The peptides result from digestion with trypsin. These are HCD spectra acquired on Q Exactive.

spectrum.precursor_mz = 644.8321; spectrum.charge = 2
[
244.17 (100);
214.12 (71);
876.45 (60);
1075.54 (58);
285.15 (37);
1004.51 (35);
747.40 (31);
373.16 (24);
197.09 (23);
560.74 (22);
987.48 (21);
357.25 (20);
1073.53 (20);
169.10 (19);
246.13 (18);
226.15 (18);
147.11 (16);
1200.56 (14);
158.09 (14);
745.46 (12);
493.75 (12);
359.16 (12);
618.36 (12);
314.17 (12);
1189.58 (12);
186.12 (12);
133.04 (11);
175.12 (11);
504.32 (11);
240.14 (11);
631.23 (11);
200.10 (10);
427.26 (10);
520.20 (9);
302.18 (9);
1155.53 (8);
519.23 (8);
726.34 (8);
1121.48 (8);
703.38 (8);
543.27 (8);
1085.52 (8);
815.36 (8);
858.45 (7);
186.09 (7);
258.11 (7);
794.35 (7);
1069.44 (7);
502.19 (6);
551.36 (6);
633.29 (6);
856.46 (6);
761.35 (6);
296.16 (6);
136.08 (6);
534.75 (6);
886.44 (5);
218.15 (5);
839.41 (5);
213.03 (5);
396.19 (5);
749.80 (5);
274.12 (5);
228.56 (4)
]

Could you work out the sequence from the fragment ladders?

Precursor neutral mass is 1287.650 Da (m/z 644.8321, charge state 2+).

From the C-terminus, the y series, with water plus one proton (19.018) as its origin:
y1 147.11: +128.09 = K
y2 244.17: +97.06 = P
y3 357.25: +113.08 = L/I
y4 504.32: +147.07 = F
y5 618.36: +114.04 = N
y6 747.40: +129.04 = E
y7 876.45: +129.05 = E
y8 1004.51: +128.06 = Q
y9 1075.54: +71.03 = A
y10 1189.58: +114.04 = N
Interval from the last y ion to the full peptide (MH+): 99.08 = V

For the b series, read from the N-terminus and start from a proton (1.007):
b2 214.12: +213.11 = maybe G + R, or N + V; order not shown
b3 285.15: +71.03 = A

The peptide matched here is VNAQEENFLPK; its mass is calculated as 1287.646 Da. The mass differences alone cannot distinguish L from I.

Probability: 99%
Peak annotations:
* 147.11 = y1
* 158.09 = int. NA-CO
* 186.09 = int. NA
* 186.12 = a2
* 197.09 = b2-NH3
* 200.10 = int. AQ
* 214.12 = b2
* 226.15 = y2-H2O
* 244.17 = y2
* 258.11 = int. QE
* 285.15 = b3
* 357.25 = y3
* 396.19 = b4-NH3
* 493.75 = y8-H2O^2
* 504.32 = y4
* 520.20 = int. EENF
* 618.36 = y5
* 747.40 = y6
* 876.45 = y7
* 987.48 = y8-NH3
* 1004.51 = y8
* 1075.54 = y9
* 1189.58 = y10